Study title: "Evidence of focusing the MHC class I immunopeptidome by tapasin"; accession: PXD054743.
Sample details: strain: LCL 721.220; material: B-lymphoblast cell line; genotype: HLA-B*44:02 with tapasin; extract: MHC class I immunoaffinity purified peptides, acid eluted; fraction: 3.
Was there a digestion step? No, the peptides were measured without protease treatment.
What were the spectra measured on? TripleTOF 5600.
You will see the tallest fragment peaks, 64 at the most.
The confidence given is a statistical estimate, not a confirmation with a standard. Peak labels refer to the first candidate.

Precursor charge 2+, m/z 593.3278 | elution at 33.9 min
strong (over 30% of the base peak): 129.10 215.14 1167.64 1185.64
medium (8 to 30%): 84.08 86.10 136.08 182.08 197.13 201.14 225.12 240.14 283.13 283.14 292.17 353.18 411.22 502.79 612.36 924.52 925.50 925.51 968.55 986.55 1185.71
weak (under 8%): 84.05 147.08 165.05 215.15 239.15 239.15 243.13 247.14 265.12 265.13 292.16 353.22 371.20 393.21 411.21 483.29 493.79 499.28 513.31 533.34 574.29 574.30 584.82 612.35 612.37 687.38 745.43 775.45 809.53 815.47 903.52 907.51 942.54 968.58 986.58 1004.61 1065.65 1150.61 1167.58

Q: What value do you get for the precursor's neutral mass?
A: It is 1184.641 Da, since (m/z − 1.00728) × 2 gives that value.

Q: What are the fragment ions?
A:
- immonium Y, 136.08
- y(1), 182.08
- a(2), 215.14
- b(2)-H2O, 225.12
- y(2)-H2O, 265.12
- y(2), 283.13
- b(3)-H2O, 353.18
- y(3)-H2O, 393.21
- y(3), 411.22
- b(8)-H2O^2+, 493.79
- b(8)^2+, 502.79
- y(4), 574.29
- p-NH3^2+, 584.82
- b(5), 612.37
- y(5), 687.38
- b(6), 775.45
- y(6), 815.47
- b(7), 903.52
- y(7)-H2O, 925.51
- b(8)-H2O, 986.58

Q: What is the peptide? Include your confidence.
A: ELQKIYKTY
Reliability: 99%

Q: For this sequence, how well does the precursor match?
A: By calculation the m/z is 593.3293, which means an error of -2.6 ppm.

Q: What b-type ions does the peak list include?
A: b5, b6, b7 and b8.